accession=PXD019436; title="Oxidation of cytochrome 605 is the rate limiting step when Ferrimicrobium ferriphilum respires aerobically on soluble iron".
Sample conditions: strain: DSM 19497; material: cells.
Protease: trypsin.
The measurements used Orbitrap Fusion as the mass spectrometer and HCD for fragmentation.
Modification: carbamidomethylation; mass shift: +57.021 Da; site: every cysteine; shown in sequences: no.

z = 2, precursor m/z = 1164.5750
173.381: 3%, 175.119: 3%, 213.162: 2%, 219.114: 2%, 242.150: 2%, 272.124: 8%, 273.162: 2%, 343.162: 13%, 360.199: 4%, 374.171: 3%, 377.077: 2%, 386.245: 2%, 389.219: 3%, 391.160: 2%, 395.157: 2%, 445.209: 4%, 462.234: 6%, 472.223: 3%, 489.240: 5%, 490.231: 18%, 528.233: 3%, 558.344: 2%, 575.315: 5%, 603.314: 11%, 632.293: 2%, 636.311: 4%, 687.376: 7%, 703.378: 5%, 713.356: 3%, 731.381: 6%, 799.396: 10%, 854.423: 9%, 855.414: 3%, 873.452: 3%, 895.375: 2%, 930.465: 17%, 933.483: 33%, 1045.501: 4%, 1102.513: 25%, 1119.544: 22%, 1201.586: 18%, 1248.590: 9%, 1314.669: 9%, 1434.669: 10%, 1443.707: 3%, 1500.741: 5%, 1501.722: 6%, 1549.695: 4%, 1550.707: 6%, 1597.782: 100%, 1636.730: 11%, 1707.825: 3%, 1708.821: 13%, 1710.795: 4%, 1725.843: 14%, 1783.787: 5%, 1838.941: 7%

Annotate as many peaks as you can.
* 175.119 = y1
* 558.344 = y5
* 687.376 = y6
* 873.452 = y8
* 930.465 = y9
* 1045.501 = y10
* 1102.513 = y11
* 1201.586 = y12
* 1314.669 = y13
* 1443.707 = y14
* 1500.741 = y15
* 1597.782 = y16
* 799.396 = y16++
* 1725.843 = y17
* 1838.941 = y18
* 272.124 = b3
* 343.162 = b4
* 490.231 = b5
* 603.314 = b6
* 731.381 = b7
* 1707.825 = y17-H2O
* 1708.821 = y17-NH3
* 854.423 = y17-H2O++
* 472.223 = b5-H2O
* 713.356 = b7-H2O
* 462.234 = a5
* 703.378 = a7
* 213.162 = internal-IV
* 219.114 = internal-AF
* 242.150 = internal-IQ
* 389.219 = internal-FIQ

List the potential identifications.
* DGVAFIQPGEIVGDGADEAQAIR (confidence 0.99)
Another precursor seems to contribute: LSESEFSDWEGEPSLFEGQR (2+), giving y3 360.199, y4 489.240, y5 636.311, b8 895.375, y8 933.483, y10 1119.544, y11 1248.590, y12 1434.669, y13 1549.695, y14 1636.730, y15 1783.787